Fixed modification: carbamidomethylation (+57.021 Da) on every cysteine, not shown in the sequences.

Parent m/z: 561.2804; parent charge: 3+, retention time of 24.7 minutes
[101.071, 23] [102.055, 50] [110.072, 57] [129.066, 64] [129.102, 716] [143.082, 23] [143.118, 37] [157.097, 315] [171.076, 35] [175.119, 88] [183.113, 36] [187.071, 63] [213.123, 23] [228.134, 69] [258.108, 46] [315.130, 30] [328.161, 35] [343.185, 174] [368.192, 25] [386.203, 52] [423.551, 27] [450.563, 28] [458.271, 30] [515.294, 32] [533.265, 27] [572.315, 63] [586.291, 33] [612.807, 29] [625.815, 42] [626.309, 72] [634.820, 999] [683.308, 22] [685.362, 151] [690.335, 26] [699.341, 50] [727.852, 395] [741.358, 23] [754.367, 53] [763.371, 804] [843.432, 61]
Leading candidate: GVAGEPGRDGTP(+15.99)GGP(+15.99)GIR [likely, 75%]
Matched peaks: 175.119 -> y1, 458.271 -> y4, 515.294 -> y5, 572.315 -> y6, 685.362 -> y7, 343.185 -> y7(2+), 843.432 -> y9, 586.291 -> y12(2+), 634.820 -> y13(2+), 699.341 -> y14(2+), 727.852 -> y15(2+), 763.371 -> y16(2+), 157.097 -> b2, 228.134 -> b3, 754.367 -> b17(2+), 625.815 -> y13-18(2+), 626.309 -> y13-17(2+), 690.335 -> y14-18(2+), 129.102 -> a2, 101.071 -> int. AG-28, 129.066 -> int. AG, 143.082 -> int. P(+15.99)G-28, 171.076 -> int. P(+15.99)G, 187.071 -> int. GE, 258.108 -> int. AGE, 102.055 -> Imm-E

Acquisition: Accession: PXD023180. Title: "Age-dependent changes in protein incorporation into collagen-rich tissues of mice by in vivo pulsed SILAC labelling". Source organism: Mus musculus. Sample conditions: treatment: pulsed SILAC heavy lysine diet. Enzymatic digestion was performed using trypsin. Tandem mass spectra were obtained by HCD.